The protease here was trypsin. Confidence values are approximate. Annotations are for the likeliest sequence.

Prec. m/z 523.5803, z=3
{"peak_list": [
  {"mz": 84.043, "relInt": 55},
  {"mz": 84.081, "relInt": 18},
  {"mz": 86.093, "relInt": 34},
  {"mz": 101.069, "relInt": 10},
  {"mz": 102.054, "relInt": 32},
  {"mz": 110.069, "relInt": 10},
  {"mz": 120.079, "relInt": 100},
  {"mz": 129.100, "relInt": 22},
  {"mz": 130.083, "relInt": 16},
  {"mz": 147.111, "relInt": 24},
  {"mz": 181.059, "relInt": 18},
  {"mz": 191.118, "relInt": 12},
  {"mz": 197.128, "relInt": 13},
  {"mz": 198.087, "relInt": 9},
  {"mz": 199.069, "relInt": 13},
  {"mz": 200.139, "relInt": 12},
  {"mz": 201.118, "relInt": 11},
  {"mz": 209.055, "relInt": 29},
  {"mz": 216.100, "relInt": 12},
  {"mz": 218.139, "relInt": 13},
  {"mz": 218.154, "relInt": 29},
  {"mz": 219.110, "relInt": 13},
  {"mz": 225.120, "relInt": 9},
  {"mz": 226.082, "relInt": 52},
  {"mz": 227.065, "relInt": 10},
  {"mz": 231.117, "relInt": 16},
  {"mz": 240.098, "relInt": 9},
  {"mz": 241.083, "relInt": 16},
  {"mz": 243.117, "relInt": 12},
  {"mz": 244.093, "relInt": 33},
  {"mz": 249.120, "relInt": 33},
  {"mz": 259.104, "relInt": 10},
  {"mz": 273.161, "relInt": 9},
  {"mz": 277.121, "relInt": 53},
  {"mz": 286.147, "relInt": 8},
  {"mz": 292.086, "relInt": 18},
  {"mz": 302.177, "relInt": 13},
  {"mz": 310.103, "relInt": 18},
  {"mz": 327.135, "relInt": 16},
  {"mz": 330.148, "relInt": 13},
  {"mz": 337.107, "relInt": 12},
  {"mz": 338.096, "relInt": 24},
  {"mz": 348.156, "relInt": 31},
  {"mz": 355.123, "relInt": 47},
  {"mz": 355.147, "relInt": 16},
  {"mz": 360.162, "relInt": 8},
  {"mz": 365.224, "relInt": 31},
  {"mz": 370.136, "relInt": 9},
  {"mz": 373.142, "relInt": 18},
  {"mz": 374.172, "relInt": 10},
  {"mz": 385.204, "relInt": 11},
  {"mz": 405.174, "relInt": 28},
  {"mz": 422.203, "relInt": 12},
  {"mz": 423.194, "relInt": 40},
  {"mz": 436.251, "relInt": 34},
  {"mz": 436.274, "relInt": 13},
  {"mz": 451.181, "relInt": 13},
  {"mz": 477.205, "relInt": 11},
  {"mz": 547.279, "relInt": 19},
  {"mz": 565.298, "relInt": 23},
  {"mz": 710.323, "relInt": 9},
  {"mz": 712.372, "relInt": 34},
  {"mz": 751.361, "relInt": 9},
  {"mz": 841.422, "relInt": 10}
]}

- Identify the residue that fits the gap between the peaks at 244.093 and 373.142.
  The two peaks differ by 129.049; this matches glutamate (E), residue mass 129.043.

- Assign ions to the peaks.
  147.11 is y1 +K; 218.15 is y2 +A; 365.22 is y3 +F; 436.25 is y4 +A; 565.30 is y5 +E; 712.37 is y6 +F; 841.42 is y7 +E; 244.09 is b2 +EN; 373.14 is b3 +E; 200.14 is y2-H2O; 547.28 is y5-H2O; 226.08 is b2-H2O; 227.07 is b2-NH3; 355.12 is b3-H2O; 710.32 is b6-H2O; 102.05 is a1; 216.10 is a2; 330.15 is internal FEA-H2O; 348.16 is internal FEA; 477.21 is internal EFEA; 84.08 is imm. K-NH3; 120.08 is imm. F

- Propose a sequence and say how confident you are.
  ENELNQEFEAFAK, probability 99%